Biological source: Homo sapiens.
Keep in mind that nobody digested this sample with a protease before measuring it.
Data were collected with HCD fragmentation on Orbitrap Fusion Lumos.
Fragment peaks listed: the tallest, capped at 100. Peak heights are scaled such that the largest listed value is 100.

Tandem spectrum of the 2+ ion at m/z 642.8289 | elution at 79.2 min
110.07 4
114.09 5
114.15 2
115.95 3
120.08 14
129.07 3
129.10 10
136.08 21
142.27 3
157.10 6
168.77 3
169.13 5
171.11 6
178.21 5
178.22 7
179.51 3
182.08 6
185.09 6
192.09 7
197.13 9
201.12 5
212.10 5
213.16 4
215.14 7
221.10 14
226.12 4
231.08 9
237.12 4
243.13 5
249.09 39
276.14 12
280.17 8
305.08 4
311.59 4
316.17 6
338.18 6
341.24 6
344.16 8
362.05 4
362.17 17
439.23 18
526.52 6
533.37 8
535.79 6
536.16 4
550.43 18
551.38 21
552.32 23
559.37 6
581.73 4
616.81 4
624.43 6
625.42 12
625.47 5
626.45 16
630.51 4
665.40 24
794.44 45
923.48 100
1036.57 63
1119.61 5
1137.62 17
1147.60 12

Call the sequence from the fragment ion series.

The precursor at m/z 642.8289, charge 2+, has a neutral mass of 1283.643 Da.

From the C-terminus, the y series, with water plus one proton (19.018) as its origin:
y1 182.08: +163.06 = Y
y2 338.18: +156.10 = R
y3 439.23: +101.05 = T
y4 552.32: +113.09 = L/I
y5 665.40: +113.08 = L/I
y6 794.44: +129.04 = E
y7 923.48: +129.04 = E
y8 1036.57: +113.09 = L/I
y9 1137.62: +101.05 = T
Gap between the last y ion and the whole peptide (MH+): 147.03 = M(+15.99)

For the b series, read from the N-terminus and start from a proton (1.007):
b2 249.09: +248.08 = a mass that would fit M(+15.99) + T
b3 362.17: +113.08 = L/I

Answer: the peptide is M[Oxidation]TIEELLTRY, with calculated mass 1283.643 Da. The mass differences alone cannot distinguish L from I.

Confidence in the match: 99%
Identified fragments:
immonium Y 136.08
y1 182.08
b2-CH4SO 185.09
internal TI-H2O 197.13
internal TI 215.14
a2 221.10
b2-H2O 231.08
internal IE 243.13
b2 249.09
y2 338.18
b3-H2O 344.16
b3 362.17
y3 439.23
y4 552.32
y5 665.40
y6 794.44
y7 923.48
y8 1036.57
y9-H2O 1119.61
y9 1137.62